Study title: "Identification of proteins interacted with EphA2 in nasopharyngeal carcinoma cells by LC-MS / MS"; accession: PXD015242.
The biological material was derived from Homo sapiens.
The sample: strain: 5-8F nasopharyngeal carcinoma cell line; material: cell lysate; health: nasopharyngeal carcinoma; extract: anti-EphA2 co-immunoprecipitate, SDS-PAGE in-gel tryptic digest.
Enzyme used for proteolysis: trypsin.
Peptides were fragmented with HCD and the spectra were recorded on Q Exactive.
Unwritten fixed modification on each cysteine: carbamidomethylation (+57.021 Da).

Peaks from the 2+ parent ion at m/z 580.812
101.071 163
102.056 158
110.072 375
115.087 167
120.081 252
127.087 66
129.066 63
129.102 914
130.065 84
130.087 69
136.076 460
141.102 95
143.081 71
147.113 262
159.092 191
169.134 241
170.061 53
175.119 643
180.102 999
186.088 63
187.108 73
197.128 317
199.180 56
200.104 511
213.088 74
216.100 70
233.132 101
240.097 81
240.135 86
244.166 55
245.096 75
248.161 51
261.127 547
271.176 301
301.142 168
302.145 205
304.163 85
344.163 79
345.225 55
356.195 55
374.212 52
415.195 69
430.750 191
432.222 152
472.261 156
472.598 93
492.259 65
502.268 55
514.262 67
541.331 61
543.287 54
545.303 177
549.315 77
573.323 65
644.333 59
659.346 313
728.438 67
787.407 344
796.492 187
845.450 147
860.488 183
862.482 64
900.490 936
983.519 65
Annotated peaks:
175.119  y1
304.163  y2
432.222  y3
545.303  y4
659.346  y5
787.407  y6
900.490  y7
261.127  b2
374.212  b3
502.268  b4
415.195  y3-17
197.128  b2-64
356.195  b3-18
233.132  a2
101.071  Q immonium
102.056  E immonium
Potential peptides:
#1 IM(ox)LQNLQER: 99%
Modifications: oxidation on M2
Molecular formula: C48H85N15O16S
Calculated monoisotopic mass: 1159.6019 Da
Intensity explained: 34%
Bond coverage: 7 of 8
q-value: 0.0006
Source protein: MAP7 domain-containing protein 3 (MAP7D3, Q8IWC1)
Location: 700-708
Precursor neutral mass: 1159.609 Da
Residues the ladder does not order: I1-M2